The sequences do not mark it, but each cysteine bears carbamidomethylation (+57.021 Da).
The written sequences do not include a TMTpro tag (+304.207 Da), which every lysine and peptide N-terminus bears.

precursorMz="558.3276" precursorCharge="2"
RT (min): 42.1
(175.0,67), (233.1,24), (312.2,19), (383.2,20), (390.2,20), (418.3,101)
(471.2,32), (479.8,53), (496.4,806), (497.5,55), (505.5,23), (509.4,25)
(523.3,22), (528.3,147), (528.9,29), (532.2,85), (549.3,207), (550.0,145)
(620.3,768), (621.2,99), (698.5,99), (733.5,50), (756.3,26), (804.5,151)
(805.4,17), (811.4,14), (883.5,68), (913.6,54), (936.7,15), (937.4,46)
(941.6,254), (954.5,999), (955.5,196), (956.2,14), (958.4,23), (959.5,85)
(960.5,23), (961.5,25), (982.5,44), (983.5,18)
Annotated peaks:
* 175.0 = y1
* 312.2 = y2
* 383.2 = y3
* 496.4 = y4
* 698.5 = y6
* 418.3 = b1
* 505.5 = b2
* 620.3 = b3
* 733.5 = b4
* 804.5 = b5
* 941.6 = b6
* 913.6 = a6
* 549.3 = precursor-H2O^2
* 497.5 = y4 13C
* 621.2 = b3 13C
* 805.4 = b5 13C
Sequence: LSDIAHR
Conf.: very strong, 99%
Chemical formula: C42[13C]7H83N13[15N]2O14
Mass error: -1.2 ppm
Intensity explained: 56%
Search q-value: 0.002

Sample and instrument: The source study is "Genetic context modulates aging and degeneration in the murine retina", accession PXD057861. Material from Mus musculus was analysed. Sample conditions: material: retina; mixed conditions: nine mouse strains at 4, 12 and 18 months, both sexes, plus pooled carrier channel. For digestion, trypsin was used. Mass spectrometer: Orbitrap Eclipse. Fragmentation method: CID. Low-resolution MS/MS; allow 0.5 m/z on fragment masses.